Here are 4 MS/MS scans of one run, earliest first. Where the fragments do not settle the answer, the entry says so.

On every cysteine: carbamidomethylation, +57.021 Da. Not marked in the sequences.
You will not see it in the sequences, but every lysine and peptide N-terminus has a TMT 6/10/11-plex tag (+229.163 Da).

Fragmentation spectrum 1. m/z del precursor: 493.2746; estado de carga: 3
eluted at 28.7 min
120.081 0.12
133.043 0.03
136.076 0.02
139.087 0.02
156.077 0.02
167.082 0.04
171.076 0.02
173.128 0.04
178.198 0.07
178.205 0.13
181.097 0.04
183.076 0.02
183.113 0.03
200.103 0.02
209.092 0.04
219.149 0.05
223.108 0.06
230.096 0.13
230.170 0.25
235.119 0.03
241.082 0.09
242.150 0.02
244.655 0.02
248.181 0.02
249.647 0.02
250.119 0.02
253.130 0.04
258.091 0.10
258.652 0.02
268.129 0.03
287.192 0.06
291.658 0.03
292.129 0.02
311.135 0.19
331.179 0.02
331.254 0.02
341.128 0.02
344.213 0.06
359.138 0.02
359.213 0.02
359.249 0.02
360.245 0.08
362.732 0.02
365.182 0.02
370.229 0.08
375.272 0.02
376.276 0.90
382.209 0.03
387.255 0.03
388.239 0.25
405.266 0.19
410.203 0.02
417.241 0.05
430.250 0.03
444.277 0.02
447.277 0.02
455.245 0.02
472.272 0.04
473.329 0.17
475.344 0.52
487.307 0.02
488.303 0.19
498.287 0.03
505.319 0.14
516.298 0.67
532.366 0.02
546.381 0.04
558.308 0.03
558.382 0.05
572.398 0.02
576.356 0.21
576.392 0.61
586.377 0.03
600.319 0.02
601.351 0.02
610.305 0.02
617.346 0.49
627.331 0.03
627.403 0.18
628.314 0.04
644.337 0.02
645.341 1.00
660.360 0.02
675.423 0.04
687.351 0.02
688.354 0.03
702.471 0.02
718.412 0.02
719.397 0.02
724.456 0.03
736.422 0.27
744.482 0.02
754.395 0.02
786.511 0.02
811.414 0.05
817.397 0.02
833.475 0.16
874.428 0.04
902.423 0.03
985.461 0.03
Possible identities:
- GTQEPCTVK	probable, 90%
Fragment matches: 133.04 -> imm(C(cam)); 230.10 -> int(PC-28); 230.17 -> tag ion; 258.09 -> int(PC); 287.19 -> b1; 341.13 -> int(PCT-18); 359.14 -> int(PCT); 359.25 -> y1-17; 360.25 -> a2; 370.23 -> b2-18; 376.28 -> y1; 388.24 -> b2; 417.24 -> y5^2; 475.34 -> y2; 488.30 -> a3; 498.29 -> b3-18; 516.30 -> b3; 558.38 -> y3-18; 576.39 -> y3; 617.35 -> a4; 627.33 -> b4-18; 628.31 -> b4-17; 645.34 -> b4; 718.41 -> y4-18; 719.40 -> y4-17; 736.42 -> y4; 833.48 -> y5; 874.43 -> a6; 902.42 -> b6; 985.46 -> b7-18

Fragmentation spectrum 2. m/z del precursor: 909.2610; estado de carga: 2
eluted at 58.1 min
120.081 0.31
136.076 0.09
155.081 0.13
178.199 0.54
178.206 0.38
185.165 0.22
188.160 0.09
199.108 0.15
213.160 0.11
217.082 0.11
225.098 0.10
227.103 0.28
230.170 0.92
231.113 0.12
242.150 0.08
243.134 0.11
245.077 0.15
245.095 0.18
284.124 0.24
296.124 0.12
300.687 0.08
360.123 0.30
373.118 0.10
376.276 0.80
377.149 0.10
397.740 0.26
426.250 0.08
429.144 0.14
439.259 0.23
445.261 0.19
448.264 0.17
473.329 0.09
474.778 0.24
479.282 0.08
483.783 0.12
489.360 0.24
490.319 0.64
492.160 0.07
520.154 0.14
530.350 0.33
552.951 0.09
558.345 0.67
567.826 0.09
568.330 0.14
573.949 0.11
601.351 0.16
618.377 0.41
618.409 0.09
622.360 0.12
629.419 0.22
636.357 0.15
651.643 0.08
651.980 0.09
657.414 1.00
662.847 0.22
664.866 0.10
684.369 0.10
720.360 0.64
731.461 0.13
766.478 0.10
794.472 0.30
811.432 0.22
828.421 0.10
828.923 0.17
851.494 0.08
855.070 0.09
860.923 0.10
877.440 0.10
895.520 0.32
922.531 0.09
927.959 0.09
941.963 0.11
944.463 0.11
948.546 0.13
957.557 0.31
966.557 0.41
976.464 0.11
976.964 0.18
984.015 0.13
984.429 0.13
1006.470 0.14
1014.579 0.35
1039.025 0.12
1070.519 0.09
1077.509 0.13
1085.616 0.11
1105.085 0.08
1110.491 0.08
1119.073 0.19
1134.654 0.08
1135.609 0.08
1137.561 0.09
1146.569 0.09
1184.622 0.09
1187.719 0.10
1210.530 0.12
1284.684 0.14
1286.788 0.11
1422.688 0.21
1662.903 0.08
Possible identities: none found

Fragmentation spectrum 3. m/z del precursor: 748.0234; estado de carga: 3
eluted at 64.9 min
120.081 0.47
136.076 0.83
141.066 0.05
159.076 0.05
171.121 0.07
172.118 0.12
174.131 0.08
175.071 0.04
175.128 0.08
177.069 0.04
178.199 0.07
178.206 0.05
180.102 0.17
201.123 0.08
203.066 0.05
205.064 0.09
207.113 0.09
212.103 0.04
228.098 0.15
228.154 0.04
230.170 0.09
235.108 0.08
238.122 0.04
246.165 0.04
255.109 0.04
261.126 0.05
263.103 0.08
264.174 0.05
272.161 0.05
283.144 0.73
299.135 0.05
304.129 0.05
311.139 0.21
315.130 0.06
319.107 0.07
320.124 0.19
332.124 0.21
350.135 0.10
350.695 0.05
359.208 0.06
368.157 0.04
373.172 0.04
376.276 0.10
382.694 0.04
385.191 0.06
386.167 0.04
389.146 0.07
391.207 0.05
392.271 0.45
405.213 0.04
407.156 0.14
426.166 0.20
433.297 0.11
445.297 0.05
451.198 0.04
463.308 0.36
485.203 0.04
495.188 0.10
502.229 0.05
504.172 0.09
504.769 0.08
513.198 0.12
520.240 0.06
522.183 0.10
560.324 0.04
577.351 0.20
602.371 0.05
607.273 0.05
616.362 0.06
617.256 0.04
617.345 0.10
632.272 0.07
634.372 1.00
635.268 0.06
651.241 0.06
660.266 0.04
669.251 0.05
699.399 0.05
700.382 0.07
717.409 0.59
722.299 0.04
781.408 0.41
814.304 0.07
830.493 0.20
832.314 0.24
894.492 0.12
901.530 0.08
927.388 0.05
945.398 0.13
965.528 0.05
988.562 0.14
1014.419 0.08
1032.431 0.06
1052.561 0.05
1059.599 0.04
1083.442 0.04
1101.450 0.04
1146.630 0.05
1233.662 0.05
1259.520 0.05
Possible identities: unidentified

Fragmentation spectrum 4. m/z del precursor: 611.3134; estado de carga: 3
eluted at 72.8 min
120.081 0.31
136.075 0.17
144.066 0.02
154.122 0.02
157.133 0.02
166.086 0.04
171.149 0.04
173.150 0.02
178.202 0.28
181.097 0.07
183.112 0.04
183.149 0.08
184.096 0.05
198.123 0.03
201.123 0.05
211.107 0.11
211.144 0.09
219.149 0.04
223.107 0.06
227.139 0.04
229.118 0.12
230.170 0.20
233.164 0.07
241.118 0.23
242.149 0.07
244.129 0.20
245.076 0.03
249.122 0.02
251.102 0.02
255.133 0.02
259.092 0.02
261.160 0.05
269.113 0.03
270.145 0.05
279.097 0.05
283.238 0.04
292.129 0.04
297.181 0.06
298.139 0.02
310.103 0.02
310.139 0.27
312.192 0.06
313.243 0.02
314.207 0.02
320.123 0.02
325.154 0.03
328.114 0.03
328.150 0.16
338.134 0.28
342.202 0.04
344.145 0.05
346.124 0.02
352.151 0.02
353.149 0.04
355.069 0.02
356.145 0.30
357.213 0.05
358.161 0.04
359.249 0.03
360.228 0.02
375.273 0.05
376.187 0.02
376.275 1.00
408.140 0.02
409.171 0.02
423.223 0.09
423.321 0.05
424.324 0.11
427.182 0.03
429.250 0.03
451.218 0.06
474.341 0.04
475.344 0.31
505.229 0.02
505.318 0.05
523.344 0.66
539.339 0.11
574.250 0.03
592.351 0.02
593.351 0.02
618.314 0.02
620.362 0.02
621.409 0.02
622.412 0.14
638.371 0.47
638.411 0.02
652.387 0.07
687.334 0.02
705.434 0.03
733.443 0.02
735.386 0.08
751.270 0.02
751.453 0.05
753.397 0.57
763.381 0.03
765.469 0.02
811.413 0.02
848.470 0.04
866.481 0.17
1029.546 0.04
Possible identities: no confident match

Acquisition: Sample from Mus musculus. Conditions of this sample: run type: fraction series; material: liver; genotype: Hlcs floxed; time: 24 h fasted; tmt mix: eGFP-injected control and iCre-injected Hlcs liver knockout; fraction: 17. The protease used was trypsin. Fragmentation was carried out by HCD, with Orbitrap Fusion Lumos as the instrument.